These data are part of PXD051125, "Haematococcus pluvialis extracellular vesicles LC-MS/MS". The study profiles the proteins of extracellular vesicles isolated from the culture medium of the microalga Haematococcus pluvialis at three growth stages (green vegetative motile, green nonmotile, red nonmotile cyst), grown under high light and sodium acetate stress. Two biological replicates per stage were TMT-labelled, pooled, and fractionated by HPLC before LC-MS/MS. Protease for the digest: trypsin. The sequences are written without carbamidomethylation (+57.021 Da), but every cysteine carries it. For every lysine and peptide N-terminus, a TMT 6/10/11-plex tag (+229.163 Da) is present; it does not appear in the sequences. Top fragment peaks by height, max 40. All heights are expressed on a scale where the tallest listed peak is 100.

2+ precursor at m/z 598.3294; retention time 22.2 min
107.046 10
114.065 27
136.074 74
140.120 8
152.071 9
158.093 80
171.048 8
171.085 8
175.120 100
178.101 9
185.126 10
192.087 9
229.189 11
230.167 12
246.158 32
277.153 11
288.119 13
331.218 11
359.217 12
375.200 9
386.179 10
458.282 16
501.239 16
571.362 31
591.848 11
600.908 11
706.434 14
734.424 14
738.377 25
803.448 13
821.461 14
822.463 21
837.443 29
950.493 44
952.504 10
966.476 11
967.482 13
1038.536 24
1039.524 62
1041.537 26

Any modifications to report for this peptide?
No reportable modification.

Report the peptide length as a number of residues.
Number of residues: 8.

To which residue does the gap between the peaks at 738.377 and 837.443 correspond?
The interval measures 99.066 and matches valine (V), residue mass 99.068.

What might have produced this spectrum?
EVLYSEAR [0.99]

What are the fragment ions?
y1 +R (175.120); y2 +A (246.158); y3 +E (375.200); y6 +LYS (738.377); y7 +V (837.443); b1 +E (359.217); b2 +V (458.282); b3 +L (571.362); b4 +Y (734.424); b5 +S (821.461); b6 +E (950.493); y1-NH3 (158.093); b5-H2O (803.448); a1 (331.218); a4 (706.434); LY internal (277.153); SEA internal (288.119); imm Y (136.074)

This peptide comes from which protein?
Protein kinase domain-containing protein (HaLaN_07290, A0A699YP43, Haematococcus lacustris), residues 262 to 269.

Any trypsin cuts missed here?
None.

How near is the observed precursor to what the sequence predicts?
By calculation the m/z is 598.3296, which means an error of -0.4 ppm.

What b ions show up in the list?
b1, b2, b3, b4, b5 and b6.